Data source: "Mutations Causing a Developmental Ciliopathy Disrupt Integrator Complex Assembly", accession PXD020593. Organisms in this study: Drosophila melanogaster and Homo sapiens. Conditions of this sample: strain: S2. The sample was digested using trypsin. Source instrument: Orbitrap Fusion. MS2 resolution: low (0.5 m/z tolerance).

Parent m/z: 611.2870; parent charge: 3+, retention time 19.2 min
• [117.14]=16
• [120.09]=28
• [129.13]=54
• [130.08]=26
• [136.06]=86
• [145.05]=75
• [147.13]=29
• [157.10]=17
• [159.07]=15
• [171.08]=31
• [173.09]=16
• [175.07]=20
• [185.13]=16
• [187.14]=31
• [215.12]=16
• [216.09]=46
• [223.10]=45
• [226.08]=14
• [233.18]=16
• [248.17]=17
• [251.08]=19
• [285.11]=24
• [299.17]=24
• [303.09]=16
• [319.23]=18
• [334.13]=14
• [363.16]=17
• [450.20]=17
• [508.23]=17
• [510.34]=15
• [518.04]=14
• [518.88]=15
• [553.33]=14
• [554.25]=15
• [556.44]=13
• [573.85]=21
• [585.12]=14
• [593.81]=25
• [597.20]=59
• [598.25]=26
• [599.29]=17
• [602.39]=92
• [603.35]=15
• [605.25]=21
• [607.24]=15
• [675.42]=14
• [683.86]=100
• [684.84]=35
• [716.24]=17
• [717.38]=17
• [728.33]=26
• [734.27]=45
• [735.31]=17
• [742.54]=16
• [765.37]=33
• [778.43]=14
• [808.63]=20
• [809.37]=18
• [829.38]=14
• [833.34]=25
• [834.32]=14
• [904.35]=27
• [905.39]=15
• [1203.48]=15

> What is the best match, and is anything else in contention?
SGASYYGNQAVHFMATK - 99%

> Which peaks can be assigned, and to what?
147.13	y1
248.17	y2
319.23	y3
450.20	y4
597.20	y5
299.17	y5++
734.27	y6
833.34	y7
904.35	y8
573.85	y10++
1203.48	y11
602.39	y11++
683.86	y12++
765.37	y13++
809.37	y14++
145.05	b2
216.09	b3
303.09	b4
716.24	y6-H2O
285.11	b4-H2O
605.25	precursor-H2O+++
120.09	F immonium
136.06	Y immonium
598.25	y5 iso1
735.31	y6 iso1
834.32	y7 iso1
905.39	y8 iso1